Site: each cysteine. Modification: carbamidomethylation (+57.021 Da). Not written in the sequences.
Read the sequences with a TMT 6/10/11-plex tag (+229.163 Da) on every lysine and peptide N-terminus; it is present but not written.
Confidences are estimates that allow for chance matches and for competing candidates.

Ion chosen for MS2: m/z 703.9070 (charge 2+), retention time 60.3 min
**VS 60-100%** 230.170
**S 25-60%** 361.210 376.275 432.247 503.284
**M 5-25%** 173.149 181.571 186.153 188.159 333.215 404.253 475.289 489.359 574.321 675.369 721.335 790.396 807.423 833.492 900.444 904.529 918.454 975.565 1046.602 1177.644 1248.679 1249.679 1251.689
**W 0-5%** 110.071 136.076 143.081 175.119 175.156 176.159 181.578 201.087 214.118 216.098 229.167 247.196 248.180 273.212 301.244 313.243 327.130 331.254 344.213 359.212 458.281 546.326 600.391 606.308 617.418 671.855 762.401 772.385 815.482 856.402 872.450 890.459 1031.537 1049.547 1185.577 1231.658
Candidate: MAAAESQLK
ID confidence: 0.99
Also possible: nothing close
Modified residues: only the fixed ones | Elemental formula: C55[13C]8H109N13[15N]2O18S | Calculated mass: 1405.8005 Da | Precursor mass error: -0.7 ppm | Explained intensity: 73% | Backbone bonds with an ion: 7 of 8 | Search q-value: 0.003 | From protein: Talin-2 (Tln2, Q71LX4) | Position in protein: 1072-1080
Peak assignments: internal AA at 143.081, internal AE at 201.087, internal AAA at 214.118, internal SQ at 216.098, tag ion at 230.170, a1 at 333.215, y4-NH3^2 at 344.213, b1 at 361.210, y1 at 376.275, a2 at 404.253, b2 at 432.247, a3 at 475.289, y2 at 489.359, b3 at 503.284, a4 at 546.326, b4 at 574.321, y3-NH3 at 600.391, y3 at 617.418, a6 at 762.401, b6-H2O at 772.385, b6 at 790.396, y5-H2O at 815.482, y5 at 833.492, a7 at 890.459, b7-H2O at 900.444, y6 at 904.529, b7 at 918.454, y7 at 975.565, b8 at 1031.537, y8 at 1046.602

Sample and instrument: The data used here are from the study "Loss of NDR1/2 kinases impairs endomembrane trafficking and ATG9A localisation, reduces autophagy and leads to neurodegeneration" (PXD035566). The analysed material came from Mus musculus. Recorded for this sample: strain: C57BL/6J background; material: hippocampus; time: postnatal day 20; extract: total proteome (phospho-enrichment flow-through), high-pH reversed-phase fraction; tmt mix: 5 control and 5 Ndr1/2 double knockout hippocampi; fraction: high-pH fraction 4. The proteins were cleaved with trypsin. Fragmentation: HCD; instrument: Orbitrap Eclipse.